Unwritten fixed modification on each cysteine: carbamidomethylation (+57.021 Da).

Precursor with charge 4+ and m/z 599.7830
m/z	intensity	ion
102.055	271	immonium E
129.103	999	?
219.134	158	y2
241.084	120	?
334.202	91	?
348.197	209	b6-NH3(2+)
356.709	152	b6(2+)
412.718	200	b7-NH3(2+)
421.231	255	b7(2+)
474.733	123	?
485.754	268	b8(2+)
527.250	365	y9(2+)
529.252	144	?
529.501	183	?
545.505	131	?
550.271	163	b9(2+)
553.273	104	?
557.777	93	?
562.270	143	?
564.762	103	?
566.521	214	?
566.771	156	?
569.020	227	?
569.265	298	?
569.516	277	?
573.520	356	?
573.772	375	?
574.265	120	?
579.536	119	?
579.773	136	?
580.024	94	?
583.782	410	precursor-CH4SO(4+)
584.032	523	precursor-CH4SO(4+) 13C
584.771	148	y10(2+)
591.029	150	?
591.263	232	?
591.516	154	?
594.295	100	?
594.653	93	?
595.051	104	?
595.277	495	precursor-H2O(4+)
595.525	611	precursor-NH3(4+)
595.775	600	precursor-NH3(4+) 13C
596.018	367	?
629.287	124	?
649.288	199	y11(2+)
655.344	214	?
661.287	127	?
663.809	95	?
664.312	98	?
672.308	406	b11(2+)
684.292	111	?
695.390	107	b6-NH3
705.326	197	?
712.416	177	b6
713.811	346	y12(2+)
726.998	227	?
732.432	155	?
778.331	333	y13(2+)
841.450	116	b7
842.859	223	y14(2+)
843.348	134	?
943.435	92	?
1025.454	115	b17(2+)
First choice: KRLEGQEEEEDNRDSSM(ox)KLS (high, 90%)
Modified residues: oxidation on M17 | Error: +4.5 ppm | Intensity explained: 48% | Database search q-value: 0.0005 | Source protein: Chromogranin-A (CHGA, P10645) | Residues: 356-375 | Species: Homo sapiens | Observed mass: 2395.103 Da | Stretches of unproven order: K1-Q6, N12-M17, L19-S20

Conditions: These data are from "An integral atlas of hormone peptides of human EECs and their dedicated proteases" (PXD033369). Organism of origin: Homo sapiens. The analysis was done without digesting the sample with a protease. The measurements were made on Orbitrap Exploris 480.